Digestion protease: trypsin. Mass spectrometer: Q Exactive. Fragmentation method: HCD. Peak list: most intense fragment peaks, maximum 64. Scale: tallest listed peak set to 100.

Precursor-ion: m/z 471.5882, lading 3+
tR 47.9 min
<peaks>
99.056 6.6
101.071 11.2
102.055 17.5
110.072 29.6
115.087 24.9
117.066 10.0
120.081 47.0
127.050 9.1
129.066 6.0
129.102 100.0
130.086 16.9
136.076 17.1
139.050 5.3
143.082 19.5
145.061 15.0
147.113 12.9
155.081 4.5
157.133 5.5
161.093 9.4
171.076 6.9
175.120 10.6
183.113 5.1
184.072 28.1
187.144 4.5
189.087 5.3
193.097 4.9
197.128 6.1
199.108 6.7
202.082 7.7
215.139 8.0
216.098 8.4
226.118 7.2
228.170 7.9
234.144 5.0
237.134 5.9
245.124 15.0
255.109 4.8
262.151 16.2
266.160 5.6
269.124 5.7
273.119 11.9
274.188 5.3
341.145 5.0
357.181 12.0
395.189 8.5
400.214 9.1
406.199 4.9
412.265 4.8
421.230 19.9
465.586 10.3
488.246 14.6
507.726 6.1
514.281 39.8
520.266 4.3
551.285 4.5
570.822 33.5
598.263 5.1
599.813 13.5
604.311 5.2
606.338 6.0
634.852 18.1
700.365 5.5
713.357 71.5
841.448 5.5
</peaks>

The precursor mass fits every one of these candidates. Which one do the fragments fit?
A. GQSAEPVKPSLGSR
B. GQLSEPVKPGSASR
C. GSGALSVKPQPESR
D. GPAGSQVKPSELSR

Answer: C

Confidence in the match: very high
Peak annotations:
y6: 713.36
y9 2+: 514.28
y10 2+: 570.82
b3-H2O: 184.07
y7 2+: 421.23
y12 2+: 634.85
imm(E): 102.06
y2: 262.15
y2-NH3: 245.12
b2: 145.06
y4: 488.25
y6 2+: 357.18
b4: 273.12
imm(Q): 101.07
y1: 175.12
prec-H2O 3+: 465.59
a2: 117.07
b2-H2O: 127.05
internal SGA: 216.10
internal VK: 228.17
b3: 202.08
internal PQ: 226.12
y11 2+: 606.34
internal GA: 129.07
y7: 841.45
b4-H2O: 255.11